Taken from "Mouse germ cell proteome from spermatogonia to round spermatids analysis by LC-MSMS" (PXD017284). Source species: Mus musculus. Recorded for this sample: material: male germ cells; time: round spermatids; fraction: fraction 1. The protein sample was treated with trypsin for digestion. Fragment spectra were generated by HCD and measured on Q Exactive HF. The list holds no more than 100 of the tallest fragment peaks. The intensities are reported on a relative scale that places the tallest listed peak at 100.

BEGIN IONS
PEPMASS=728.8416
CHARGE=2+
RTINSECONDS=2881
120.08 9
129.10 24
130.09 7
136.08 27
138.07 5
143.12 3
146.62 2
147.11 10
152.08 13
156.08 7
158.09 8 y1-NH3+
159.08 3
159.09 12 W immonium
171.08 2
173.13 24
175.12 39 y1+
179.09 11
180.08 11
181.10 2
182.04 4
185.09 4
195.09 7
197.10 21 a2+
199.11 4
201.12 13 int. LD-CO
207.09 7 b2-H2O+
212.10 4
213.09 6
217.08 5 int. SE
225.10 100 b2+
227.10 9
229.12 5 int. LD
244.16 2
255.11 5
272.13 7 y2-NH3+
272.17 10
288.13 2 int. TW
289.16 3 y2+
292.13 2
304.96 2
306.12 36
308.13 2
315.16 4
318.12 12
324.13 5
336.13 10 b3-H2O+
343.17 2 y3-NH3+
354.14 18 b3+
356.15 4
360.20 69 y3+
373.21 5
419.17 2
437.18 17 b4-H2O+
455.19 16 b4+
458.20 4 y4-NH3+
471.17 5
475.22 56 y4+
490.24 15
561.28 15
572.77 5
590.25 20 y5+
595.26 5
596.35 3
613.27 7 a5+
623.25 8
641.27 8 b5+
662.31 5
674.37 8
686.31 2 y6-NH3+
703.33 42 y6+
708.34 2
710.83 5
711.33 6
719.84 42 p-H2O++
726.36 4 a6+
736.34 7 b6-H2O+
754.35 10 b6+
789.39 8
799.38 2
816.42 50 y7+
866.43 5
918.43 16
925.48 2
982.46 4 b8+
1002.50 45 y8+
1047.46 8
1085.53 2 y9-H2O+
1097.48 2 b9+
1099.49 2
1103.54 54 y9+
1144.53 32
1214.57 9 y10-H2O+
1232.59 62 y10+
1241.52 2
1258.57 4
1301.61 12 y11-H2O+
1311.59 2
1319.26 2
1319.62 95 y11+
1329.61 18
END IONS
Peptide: HSETWLLDDANR [0.99]
Modifications: none
Elemental formula: C62H93N19O22
Explained intensity: 65%
Bonds covered: 11 of 11
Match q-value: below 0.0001